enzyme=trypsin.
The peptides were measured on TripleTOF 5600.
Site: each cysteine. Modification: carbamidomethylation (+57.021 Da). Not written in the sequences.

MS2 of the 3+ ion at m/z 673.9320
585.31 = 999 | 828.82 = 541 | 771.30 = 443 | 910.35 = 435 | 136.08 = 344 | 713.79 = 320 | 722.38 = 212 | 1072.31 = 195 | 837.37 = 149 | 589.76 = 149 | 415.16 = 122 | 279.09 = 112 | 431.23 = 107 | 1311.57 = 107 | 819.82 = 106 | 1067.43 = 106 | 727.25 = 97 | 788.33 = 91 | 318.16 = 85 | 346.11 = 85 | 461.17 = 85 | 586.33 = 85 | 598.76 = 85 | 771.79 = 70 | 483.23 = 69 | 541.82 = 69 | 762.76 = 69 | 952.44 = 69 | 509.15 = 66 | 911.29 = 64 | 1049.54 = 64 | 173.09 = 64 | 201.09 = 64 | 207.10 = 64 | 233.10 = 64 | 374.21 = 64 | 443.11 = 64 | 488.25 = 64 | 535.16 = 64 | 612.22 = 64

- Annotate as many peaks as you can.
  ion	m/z
y3 +AQR	374.21
y4 +G	431.23
y5 +G	488.25
y6 +P	585.31
y7 +H	722.38
y9 +DD	952.44
y10 +D	1067.43
y11++ +E	598.76
y14++ +DDD	771.30
y16++ +YD	910.35
b2 +EA	201.09
b4-H2O	461.17
a2	173.09
YDDD internal	509.15
imm Y	136.08

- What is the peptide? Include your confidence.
  EAYDDDDEDDDHPGGAQR
Assignment confidence: very high

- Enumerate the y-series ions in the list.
  y3, y4, y5, y6, y7, y9, y10, y11, y14 and y16.

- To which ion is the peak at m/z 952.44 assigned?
  That peak, m/z 952.44, is y9: the last 9 residues (DDHPGGAQR), charge 1+.

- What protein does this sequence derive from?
  Chaperone protein dnaJ 3 (ATJ3, Q94AW8), residues 397 to 414 (not unique: other genes encoding it, 1).

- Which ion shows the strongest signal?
  m/z 585.31 is due to y6, that is, the last 6 residues (PGGAQR), charge 1+.